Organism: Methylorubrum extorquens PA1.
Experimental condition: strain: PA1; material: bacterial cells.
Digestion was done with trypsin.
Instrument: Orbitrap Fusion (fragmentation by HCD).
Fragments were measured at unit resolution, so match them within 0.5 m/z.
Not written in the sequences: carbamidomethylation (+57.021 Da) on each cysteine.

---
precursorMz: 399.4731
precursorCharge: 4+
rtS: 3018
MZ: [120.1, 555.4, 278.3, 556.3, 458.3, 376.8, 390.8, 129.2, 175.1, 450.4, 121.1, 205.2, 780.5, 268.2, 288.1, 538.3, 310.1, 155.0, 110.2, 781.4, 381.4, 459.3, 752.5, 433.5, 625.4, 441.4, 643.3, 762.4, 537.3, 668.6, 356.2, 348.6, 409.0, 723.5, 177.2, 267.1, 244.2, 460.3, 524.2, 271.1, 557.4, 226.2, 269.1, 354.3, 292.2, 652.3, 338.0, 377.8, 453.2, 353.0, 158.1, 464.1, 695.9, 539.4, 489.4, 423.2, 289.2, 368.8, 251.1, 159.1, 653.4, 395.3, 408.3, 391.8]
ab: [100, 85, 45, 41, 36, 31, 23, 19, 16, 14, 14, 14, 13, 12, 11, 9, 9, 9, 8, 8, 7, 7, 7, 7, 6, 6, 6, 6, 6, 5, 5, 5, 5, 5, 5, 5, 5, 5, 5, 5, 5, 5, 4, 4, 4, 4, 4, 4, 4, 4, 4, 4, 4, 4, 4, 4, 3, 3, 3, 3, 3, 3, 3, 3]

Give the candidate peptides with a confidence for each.
FGADKVGDHLPGLIR
How sure: confident
Not ruled out: none close

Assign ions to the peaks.
imm(F) (120.1); y_1-17 (158.1); y_1 (175.1); a_2 (177.2); b_2 (205.2); y_5(2+) (278.3); y_2 (288.1); b_9(3+) or b_6(2+) (310.1); y_4 (458.3); y_4 13C (459.3); y_9(2+) (489.4); y_5-17 (538.3); y_5-17 13C (539.4); y_5 (555.4); y_5 13C (556.3); y_13(2+) (695.9)

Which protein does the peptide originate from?
Phospho-2-dehydro-3-deoxyheptonate aldolase (KEC54_11455, A0AAX3WPV1), residues 323 to 337; it is shared, with other genes numbering 2.

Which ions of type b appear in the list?
b2.

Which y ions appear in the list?
y1, y2, y4, y5, y9 and y13.